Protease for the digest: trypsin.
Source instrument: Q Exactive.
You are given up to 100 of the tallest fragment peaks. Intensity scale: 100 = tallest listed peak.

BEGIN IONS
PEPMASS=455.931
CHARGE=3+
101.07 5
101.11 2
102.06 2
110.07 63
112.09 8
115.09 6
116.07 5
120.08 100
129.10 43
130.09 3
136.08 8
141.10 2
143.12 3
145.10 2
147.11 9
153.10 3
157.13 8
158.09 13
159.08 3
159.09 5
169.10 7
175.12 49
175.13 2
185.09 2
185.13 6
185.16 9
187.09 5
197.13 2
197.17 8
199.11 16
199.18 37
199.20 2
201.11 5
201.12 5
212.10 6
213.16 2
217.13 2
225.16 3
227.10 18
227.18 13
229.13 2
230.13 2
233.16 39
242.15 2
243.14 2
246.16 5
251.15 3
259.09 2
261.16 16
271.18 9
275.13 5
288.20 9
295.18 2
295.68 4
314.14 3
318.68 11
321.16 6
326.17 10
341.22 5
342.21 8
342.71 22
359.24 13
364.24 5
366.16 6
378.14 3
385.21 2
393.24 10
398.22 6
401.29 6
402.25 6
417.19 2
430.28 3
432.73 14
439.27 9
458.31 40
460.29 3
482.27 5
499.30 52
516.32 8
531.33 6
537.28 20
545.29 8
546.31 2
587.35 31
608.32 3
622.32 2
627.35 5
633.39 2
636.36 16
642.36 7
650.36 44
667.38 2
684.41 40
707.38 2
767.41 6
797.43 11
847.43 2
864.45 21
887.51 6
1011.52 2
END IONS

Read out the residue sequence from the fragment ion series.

Precursor m/z 455.931, charge 3+, neutral mass 1364.771 Da.

y fragments, read from the C-terminus, starting with one water and one proton (19.018):
y1 175.12: +156.10 = R
y2 288.20: +113.08 = L/I
y3 402.25: +114.05 = N
y4 499.30: +97.05 = P
y5 636.36: +137.06 = H
y6 767.41: +131.05 = M
y7 864.45: +97.04 = P
y8 1011.52: +147.07 = F
From: last y ion; to: whole peptide (MH+); difference: 354.26 = a stretch of undetermined residues

The steps fix {354.26}FPMHPNLR, where a mass stands for residues that they leave open. L stands for leucine or isoleucine, which have the same mass.

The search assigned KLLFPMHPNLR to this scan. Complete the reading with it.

Gap 354.26 -> KLL (354.263)
Whole peptide: calculated 1364.775 Da, measured 1364.771.

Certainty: 99%
Annotation: 101.11 (a1); 110.07 (imm(H)); 112.09 (imm(R-NH3)); 120.08 (imm(F)); 158.09 (y1-NH3); 175.12 (y1); 225.16 (b2-NH3); 271.18 (y2-NH3); 288.20 (y2); 318.68 (y5^2+); 366.16 (internal-PMH); 385.21 (y3-NH3); 402.25 (y3); 432.73 (y7^2+); 482.27 (y4-NH3); 499.30 (y4); 636.36 (y5); 767.41 (y6); 847.43 (y7-NH3); 864.45 (y7); 1011.52 (y8)